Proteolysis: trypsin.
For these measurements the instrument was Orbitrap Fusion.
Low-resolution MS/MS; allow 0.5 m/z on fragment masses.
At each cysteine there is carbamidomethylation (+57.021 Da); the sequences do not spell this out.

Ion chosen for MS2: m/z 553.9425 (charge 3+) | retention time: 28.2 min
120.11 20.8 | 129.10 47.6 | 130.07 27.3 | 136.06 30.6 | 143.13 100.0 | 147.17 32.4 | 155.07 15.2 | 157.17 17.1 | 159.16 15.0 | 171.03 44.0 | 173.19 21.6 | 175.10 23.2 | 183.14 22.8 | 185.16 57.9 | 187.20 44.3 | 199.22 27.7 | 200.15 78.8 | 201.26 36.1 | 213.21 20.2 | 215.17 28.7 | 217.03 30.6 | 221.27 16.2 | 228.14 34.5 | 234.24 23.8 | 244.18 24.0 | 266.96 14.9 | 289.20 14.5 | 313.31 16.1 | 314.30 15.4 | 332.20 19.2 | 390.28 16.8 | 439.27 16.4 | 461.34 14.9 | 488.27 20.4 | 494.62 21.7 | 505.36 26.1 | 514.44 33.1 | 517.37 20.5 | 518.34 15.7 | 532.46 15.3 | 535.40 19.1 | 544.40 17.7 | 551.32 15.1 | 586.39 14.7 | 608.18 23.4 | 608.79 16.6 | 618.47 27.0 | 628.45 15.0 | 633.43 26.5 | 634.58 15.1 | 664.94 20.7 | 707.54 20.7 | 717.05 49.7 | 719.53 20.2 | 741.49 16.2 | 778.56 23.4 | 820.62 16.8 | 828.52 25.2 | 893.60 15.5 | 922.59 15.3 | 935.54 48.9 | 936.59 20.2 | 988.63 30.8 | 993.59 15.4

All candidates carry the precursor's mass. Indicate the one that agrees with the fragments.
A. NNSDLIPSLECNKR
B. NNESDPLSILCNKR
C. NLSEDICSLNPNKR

C

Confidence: confident, 99%
Fragment matches: y1 (175.10), y4 (514.44), y5 (628.45), y6 (741.49), y7 (828.52), y8 (988.63), y9^2+ (551.32), y10^2+ (608.79), y12^2+ (717.05), b2 (228.14), y1-H2O (157.17), a2 (200.15)